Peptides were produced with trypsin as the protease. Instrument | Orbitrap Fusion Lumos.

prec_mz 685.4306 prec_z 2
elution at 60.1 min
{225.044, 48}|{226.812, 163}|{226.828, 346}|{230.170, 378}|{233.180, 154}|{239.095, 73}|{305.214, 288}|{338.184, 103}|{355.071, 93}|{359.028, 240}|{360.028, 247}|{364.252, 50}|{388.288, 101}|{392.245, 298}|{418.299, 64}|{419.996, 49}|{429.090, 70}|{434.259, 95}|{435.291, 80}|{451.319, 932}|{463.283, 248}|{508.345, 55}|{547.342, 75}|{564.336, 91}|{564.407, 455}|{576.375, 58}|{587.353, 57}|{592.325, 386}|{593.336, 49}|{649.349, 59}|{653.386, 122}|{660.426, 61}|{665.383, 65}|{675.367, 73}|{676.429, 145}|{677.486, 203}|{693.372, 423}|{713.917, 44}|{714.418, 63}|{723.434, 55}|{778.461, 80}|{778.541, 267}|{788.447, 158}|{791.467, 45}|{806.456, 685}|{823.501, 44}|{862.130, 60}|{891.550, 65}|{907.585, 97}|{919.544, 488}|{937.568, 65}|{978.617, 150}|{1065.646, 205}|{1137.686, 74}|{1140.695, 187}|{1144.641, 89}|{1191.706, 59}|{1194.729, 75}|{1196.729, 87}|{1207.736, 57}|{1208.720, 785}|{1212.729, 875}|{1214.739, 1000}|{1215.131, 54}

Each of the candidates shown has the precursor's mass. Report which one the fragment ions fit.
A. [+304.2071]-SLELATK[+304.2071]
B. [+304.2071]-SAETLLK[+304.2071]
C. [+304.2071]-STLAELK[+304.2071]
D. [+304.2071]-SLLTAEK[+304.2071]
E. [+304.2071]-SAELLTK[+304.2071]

The peptide is [+304.2071]-SAETLLK[+304.2071] (B). Matches (b and y ions) = 4 for A, 12 for B, 6 for C, 4 for D and 8 for E.

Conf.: 0.99
Peak assignments: 451.319 is y1+; 564.407 is y2+; 677.486 is y3+; 778.541 is y4+; 907.585 is y5+; 978.617 is y6+; 392.245 is b1+; 463.283 is b2+; 592.325 is b3+; 693.372 is b4+; 806.456 is b5+; 919.544 is b6+; 675.367 is b4-H2O+; 788.447 is b5-H2O+; 364.252 is a1+; 435.291 is a2+; 564.336 is a3+; 665.383 is a4+; 778.461 is a5+; 891.550 is a6+; 676.429 is precursor-H2O++; 305.214 is intact tag